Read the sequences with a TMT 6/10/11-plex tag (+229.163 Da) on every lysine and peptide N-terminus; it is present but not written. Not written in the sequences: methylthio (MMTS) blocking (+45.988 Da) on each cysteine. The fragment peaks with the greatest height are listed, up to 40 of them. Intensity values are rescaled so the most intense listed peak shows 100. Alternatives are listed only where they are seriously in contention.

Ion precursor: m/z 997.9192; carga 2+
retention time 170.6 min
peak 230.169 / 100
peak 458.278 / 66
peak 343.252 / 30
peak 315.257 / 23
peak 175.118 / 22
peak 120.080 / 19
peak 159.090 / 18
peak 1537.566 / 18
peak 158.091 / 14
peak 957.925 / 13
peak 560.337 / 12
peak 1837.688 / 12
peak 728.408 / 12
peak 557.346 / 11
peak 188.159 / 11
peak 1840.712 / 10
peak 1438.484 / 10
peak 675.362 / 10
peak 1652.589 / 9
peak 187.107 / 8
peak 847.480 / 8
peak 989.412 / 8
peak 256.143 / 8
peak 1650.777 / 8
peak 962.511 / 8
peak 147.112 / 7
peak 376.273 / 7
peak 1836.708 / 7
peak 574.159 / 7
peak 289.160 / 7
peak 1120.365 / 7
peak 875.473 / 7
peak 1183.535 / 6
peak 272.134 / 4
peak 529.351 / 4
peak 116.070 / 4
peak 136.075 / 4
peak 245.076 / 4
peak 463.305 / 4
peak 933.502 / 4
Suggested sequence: LDVGNFSWGSECCTR (confidence 0.99)
Mods: only the fixed ones | Precursor mass error: -6.0 ppm | Explained intensity: 73% | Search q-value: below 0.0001 | Measured neutral mass: 1993.824 Da | Order not fixed by the main ion series: G4-N5, W8-E11, C12-T14
Explained peaks: 120.080: imm. F; 158.091: y1-17; 159.090: imm. W; 175.118: y1; 230.169: cleaved tag; 315.257: a1; 343.252: b1; 458.278: b2; 529.351: a3; 557.346: b3; 574.159: y4; 728.408: b5; 847.480: a6; 875.473: b6; 962.511: b7; 989.412: precursor-17(2+); 1120.365: y9; 1438.484: y12; 1537.566: y13; 1652.589: y14

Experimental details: Species listed for the study: Mus musculus and Rattus norvegicus. For digestion, trypsin was used. Analysis was carried out on Q Exactive HF.